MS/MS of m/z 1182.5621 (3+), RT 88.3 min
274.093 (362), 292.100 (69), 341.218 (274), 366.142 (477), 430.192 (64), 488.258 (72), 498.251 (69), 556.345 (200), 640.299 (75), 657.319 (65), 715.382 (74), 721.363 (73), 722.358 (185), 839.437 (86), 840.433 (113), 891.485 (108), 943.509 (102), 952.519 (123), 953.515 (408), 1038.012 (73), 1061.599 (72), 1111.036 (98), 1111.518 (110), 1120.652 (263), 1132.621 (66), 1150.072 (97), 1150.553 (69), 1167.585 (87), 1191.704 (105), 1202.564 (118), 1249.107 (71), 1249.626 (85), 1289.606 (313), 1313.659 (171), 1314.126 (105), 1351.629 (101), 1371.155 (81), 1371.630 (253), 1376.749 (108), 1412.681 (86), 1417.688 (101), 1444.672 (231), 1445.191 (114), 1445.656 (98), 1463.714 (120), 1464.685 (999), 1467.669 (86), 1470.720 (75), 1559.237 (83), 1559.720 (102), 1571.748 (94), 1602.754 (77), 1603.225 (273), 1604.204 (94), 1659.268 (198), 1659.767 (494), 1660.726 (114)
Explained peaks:
ion	m/z
y4	488.258
y6	715.382
y8	943.509
y11	1202.564
y12	1289.606
y13	1417.688
y20++	1111.036
y21++	1167.585
y22++	1249.107
y23++	1313.659
y24++	1371.155
y25++	1444.672
y27++	1559.237
y28++	1602.754
y29++	1659.268
b3	341.218
b6	657.319
y25-CH4SO++	1412.681
b6-NH3	640.299
internal LSND	430.192
y29++ M+1	1659.767
Putative peptide: VQLSNDFDEYIM[Oxidation]AIEQ[Deamidated]TIKSGSDEVQVGQQR via the M+1 peak
ID confidence: weak, 50%
Other candidates: VQLSN[Deamidated]DFDEYIM[Oxidation]AIEQ[Deamidated]TIKSGSDEVQVGQQR [very weak, 10%]
Precursor neutral mass: 3544.664 Da (M+1 peak)

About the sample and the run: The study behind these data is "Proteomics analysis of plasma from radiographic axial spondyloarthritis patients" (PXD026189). The biological source of the sample is Homo sapiens. Recorded for this sample: material: depleted plasma; time: baseline; treatment: none (pre-treatment); clinical group: axial spondyloarthritis, responder. The digest was prepared with trypsin. The experiment used Q Exactive HF as its mass spectrometer.